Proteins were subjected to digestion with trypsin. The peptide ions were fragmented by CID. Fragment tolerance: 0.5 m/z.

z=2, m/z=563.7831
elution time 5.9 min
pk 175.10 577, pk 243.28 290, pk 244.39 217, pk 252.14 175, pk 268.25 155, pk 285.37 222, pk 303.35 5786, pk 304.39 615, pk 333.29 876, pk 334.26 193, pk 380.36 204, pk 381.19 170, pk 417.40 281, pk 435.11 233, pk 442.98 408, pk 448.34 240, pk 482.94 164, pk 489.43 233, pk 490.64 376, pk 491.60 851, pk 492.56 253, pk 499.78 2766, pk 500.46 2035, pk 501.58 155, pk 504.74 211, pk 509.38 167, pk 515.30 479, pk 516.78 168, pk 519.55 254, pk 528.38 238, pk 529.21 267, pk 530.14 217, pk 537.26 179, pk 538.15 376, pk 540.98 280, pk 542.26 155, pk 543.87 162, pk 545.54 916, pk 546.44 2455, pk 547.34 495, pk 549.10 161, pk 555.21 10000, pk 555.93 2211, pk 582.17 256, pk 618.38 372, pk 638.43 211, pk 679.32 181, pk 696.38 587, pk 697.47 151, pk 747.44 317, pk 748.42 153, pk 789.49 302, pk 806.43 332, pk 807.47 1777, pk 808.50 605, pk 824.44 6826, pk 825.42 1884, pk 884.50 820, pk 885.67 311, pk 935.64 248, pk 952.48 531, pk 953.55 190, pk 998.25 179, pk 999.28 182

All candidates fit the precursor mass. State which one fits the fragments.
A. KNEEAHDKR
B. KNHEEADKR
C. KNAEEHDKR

B, peptide KNHEEADKR.

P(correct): 0.99
Peak annotations: 555.21 prec-H2O++; 824.44 b7; 303.35 y2; 499.78 y8++; 825.42 b7 iso1; 807.47 b7-NH3; 884.50 y7; 808.50 b7-NH3 iso1; 175.10 y1; 952.48 b8; 618.38 y5; 806.43 b7-H2O; 747.44 y6; 885.67 y7 iso1; 243.28 b2; 489.43 y4; 638.43 b5; 380.36 b3; 953.55 b8 iso1; 748.42 y6 iso1